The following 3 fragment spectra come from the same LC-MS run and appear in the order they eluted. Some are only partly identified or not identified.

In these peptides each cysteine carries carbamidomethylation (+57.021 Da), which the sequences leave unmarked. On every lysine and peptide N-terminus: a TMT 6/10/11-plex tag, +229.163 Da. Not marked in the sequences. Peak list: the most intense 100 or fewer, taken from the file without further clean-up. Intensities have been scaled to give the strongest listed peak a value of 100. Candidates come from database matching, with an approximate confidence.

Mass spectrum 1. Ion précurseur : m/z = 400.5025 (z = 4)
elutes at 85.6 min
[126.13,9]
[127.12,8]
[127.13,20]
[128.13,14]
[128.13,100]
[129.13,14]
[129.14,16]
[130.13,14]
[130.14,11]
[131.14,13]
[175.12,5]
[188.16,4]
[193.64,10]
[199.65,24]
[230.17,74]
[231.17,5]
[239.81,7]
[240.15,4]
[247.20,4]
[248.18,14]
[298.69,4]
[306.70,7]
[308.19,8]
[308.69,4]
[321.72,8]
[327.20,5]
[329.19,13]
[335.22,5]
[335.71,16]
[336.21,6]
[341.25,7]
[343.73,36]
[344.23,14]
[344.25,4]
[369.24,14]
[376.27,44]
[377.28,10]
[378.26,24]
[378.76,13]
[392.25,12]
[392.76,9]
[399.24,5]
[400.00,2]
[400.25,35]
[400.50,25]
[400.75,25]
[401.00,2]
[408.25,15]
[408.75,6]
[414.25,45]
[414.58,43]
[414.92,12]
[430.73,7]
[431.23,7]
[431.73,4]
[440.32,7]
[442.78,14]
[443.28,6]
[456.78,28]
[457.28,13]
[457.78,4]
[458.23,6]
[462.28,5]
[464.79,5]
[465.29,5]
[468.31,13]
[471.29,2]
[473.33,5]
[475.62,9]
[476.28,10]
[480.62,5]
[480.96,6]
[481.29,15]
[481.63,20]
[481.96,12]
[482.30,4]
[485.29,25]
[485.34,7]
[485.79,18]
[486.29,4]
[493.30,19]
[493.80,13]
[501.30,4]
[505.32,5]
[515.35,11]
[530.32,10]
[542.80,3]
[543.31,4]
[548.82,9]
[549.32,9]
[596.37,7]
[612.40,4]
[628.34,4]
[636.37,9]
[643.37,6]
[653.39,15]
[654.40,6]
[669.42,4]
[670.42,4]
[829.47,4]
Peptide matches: {"RVQGLEGPRK picked at isotope +1": "confident, 99%"}
Matched peaks:
tag reporter 126.13
tag reporter 127.12
tag reporter 127.13
tag reporter 128.13
tag reporter 128.13
tag reporter 129.13
tag reporter 129.14
tag reporter 130.13
tag reporter 130.14
tag reporter 131.14
b1++ 193.64
cleaved tag 230.17
cleaved tag M+1 231.17
b3-NH3++ 298.69
y3-NH3++ 306.70
b4-NH3++ 327.20
y4-NH3++ 335.22
b4++ 335.71
b4++ M+1 336.21
y4++ 343.73
y4++ M+1 344.23
y1 376.27
y1 M+1 377.28
b5++ 392.25
b5++ M+1 392.76
parent++++ 400.25
parent++++ M+1 400.50
parent++++ M+2 400.75
parent++++ M+3 401.00
y5++ 408.25
y5++ M+1 408.75
b6++ 456.78
b6++ M+1 457.28
b6++ M+2 457.78
y6++ 464.79
y6++ M+1 465.29
b2-NH3 468.31
b7-H2O++ 476.28
b7++ 485.29
b2 485.34
b7++ M+1 485.79
b7++ M+2 486.29
y7++ 493.30
y7++ M+1 493.80
y2-NH3 515.35
y8-NH3++ 548.82
y8-NH3++ M+1 549.32
b3-NH3 596.37
y3-NH3 612.40
b4-NH3 653.39
b4-NH3 M+1 654.40
y4-NH3 669.42
y4-NH3 M+1 670.42

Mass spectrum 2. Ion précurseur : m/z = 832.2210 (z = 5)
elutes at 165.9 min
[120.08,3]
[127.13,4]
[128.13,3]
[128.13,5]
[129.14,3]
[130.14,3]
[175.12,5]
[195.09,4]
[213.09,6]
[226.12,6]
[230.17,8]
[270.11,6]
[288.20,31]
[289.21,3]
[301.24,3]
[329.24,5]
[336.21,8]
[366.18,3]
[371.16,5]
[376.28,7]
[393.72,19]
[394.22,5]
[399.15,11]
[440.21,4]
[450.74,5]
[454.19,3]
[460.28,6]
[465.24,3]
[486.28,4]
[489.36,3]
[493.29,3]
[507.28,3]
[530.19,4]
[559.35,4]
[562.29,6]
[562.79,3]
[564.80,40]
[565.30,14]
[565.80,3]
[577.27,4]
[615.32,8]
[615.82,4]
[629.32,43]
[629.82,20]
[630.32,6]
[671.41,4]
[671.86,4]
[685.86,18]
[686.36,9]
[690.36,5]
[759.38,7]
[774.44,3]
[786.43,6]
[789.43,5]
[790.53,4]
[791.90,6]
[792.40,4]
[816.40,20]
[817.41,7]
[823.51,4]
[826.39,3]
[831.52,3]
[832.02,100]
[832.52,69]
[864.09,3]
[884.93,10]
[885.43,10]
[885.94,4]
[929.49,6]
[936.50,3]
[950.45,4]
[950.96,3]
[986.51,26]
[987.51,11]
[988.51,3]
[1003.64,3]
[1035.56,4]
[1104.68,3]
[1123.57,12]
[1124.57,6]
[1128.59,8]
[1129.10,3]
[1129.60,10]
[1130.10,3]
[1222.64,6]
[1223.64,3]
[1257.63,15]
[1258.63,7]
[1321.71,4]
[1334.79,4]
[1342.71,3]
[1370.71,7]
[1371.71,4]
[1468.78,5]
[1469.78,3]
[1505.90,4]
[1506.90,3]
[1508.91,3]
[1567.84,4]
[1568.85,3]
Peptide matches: {"RGIDDNLDEIPDGEMPQVDHLVFVVHGIGPVCDLR picked at isotope +1": "leaning, 80%", "RGIDDNLDEIPDGEMPQ(deam)VDHLVFVVHGIGPVCDLR": "doubtful, 20%"}
Either deamidation, or the instrument picked a heavier isotope.
Matched peaks (first sequence):
imm(F) 120.08
tag reporter 127.13
tag reporter 128.13
tag reporter 128.13
tag reporter 129.14
tag reporter 130.14
y1 175.12
HG internal 195.09
PD internal 213.09
PQ internal 226.12
cleaved tag 230.17
PDG internal 270.11
y2 288.20
y2 M+1 289.21
b4++ 336.21
DHL internal 366.18
b5++ 393.72
b5++ M+1 394.22
PDGE internal 399.15
PQVD internal 440.21
b6++ 450.74
y8++ 465.24
b7++ 507.28
PDGEM internal 530.19
y10++ 562.29
y10++ M+1 562.79
b8++ 564.80
b8++ M+1 565.30
b8++ M+2 565.80
PQVDH internal 577.27
b9++ 629.32
b9++ M+1 629.82
b9++ M+2 630.32
b4 671.41
b10++ 685.86
b10++ M+1 686.36
PQVDHL internal 690.36
y6 759.38
b5 786.43
b12++ 791.90
b12++ M+1 792.40
y7 816.40
y7 M+1 817.41
b14++ 884.93
b14++ M+1 885.43
b14++ M+2 885.94
y8 929.49
b15++ 950.45
b15++ M+1 950.96
y9 986.51
y9 M+1 987.51
y9 M+2 988.51
y10 1123.57
y10 M+1 1124.57
b8 1128.59
b8 M+1 1129.60
y11 1222.64
y11 M+1 1223.64
b9 1257.63
b9 M+1 1258.63
y12 1321.71
a10 1342.71
b10 1370.71
b10 M+1 1371.71
y13 1468.78
y13 M+1 1469.78
y14 1567.84
y14 M+1 1568.85

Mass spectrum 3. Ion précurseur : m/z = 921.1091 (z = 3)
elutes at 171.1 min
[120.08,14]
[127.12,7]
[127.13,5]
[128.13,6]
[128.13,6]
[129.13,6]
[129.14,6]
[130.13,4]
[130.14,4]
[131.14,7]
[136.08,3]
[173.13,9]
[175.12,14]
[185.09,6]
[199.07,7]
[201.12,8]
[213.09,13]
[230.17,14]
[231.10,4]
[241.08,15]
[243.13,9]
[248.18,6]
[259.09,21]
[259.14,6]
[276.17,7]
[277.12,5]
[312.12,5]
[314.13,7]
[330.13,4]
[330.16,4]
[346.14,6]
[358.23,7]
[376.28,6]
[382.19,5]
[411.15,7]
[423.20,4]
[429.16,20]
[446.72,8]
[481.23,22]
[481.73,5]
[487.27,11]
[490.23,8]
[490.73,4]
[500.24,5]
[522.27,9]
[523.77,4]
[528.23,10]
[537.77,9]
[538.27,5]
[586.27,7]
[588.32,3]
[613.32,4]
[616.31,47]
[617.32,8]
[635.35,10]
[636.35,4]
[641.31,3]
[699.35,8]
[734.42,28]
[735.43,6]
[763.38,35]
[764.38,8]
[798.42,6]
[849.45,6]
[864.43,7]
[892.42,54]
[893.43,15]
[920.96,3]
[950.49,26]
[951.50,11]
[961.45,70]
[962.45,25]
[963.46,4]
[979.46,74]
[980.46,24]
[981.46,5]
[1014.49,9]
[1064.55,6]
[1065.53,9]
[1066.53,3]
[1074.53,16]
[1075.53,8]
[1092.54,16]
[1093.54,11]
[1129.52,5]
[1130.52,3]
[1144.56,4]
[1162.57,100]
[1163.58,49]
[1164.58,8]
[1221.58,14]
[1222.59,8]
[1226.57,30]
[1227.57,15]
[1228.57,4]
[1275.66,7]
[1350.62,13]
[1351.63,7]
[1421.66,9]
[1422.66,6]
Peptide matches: {"QEEFESIEEALPDTDVLYM(ox)TR picked at isotope +1": "confident, 99%"}
Matched peaks:
imm(F) 120.08
tag reporter 127.12
tag reporter 127.13
tag reporter 128.13
tag reporter 128.13
tag reporter 129.13
tag reporter 129.14
tag reporter 130.13
tag reporter 130.14
tag reporter 131.14
imm(Y) 136.08
SI-CO internal 173.13
y1 175.12
PD-CO internal 185.09
SI internal 201.12
PD internal 213.09
cleaved tag 230.17
EE-CO internal 231.10
EE-H2O internal 241.08
IE internal 243.13
EE internal 259.09
y2-NH3 259.14
y2 276.17
EF internal 277.12
EEA-H2O internal 312.12
PDT internal 314.13
EEA internal 330.13
ESI internal 330.16
b1 358.23
y3 423.20
PDTD internal 429.16
b2 487.27
y4-CH4SO 522.27
PDTDV internal 528.23
y4 586.27
a3 588.32
b3 616.31
b3 M+1 617.32
y5-CH4SO 635.35
y5-CH4SO M+1 636.35
PDTDVL internal 641.31
y5 699.35
y6-CH4SO 734.42
b4 763.38
b4 M+1 764.38
y6 798.42
y7-CH4SO 849.45
a5 864.43
b5 892.42
b5 M+1 893.43
y8-CH4SO 950.49
y8-CH4SO M+1 951.50
b6-H2O 961.45
b6-H2O M+1 962.45
b6-H2O M+2 963.46
b6 979.46
b6 M+1 980.46
b6 M+2 981.46
y8 1014.49
a7 1064.55
y9-CH4SO 1065.53
y9-CH4SO M+1 1066.53
b7-H2O 1074.53
b7-H2O M+1 1075.53
b7 1092.54
b7 M+1 1093.54
y9 1129.52
y9 M+1 1130.52
y10-CH4SO 1162.57
y10-CH4SO M+1 1163.58
y10-CH4SO M+2 1164.58
b8 1221.58
b8 M+1 1222.59
y10 1226.57
y10 M+1 1227.57
y10 M+2 1228.57
y11-CH4SO 1275.66
b9 1350.62
b9 M+1 1351.63
b10 1421.66
b10 M+1 1422.66

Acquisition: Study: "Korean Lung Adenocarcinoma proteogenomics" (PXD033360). The sample originates from Homo sapiens. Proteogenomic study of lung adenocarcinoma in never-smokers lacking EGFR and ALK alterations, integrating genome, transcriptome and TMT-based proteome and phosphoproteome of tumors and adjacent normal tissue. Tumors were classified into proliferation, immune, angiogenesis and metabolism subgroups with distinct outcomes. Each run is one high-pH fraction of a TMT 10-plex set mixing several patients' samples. Recorded for this sample: material: lung tissue; clinical group: never-smoker lung adenocarcinoma without EGFR or ALK alteration; extract: tryptic peptides, high-pH reversed-phase fraction, global proteome; fraction: 7. The digestion used trypsin. The spectra come from Q Exactive, and fragmentation was by HCD.